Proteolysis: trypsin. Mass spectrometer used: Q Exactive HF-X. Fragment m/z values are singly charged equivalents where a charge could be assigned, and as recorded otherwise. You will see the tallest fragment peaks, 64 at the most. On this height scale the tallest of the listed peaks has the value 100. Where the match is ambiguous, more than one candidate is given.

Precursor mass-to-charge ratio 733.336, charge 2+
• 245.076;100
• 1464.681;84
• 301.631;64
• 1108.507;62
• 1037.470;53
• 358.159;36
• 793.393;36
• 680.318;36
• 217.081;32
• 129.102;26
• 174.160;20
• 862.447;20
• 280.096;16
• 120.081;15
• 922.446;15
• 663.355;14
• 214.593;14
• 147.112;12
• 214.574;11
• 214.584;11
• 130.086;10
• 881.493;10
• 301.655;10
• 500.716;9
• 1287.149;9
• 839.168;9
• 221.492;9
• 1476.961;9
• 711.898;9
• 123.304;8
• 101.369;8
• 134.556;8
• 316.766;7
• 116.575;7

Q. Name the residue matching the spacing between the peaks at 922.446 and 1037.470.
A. Gap of 115.024 observed, consistent with residue mass 115.027 for aspartate (D).

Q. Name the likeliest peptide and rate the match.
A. DELADEISNSTSGK
Posterior probability: 99%

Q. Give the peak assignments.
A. y1-18 = 129.102; y1-17 = 130.086; y1 = 147.112; a2 = 217.081; b2 = 245.076; b3 = 358.159; y7 = 680.318; y9 = 922.446; y10 = 1037.470; y11 = 1108.507